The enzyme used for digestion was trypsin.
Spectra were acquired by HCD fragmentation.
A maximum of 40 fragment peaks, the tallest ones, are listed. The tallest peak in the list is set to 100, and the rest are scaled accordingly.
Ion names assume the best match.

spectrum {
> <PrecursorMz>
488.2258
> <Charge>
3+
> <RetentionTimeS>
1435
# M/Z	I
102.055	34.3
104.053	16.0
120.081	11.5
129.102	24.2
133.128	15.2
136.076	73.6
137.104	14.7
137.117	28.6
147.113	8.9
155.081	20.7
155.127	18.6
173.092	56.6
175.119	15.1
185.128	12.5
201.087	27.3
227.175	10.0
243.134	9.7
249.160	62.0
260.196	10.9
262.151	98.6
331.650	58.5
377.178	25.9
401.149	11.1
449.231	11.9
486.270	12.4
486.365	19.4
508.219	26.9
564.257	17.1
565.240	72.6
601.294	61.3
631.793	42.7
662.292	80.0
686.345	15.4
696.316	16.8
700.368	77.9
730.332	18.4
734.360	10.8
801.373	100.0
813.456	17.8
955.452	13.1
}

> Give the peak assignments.
102.055 [E immonium] | 104.053 [M immonium] | 155.081 [int PG] | 173.092 [a2] | 175.119 [y1] | 201.087 [b2] | 243.134 [int LE] | 262.151 [y2] | 331.650 [y6++] | 377.178 [y3] | 401.149 [int DPGM] | 486.270 [int ESRL] | 508.219 [y4] | 565.240 [y5] | 631.793 [y11++] | 662.292 [y6] | 686.345 [b6] | 696.316 [y12++] | 801.373 [b7] | 955.452 [b9]

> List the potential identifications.
AESRLEDPGMDSR 99%

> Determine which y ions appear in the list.
y1, y2, y3, y4, y5, y6, y11 and y12.

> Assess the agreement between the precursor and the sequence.
Computed m/z 488.2245, giving +2.6 ppm error.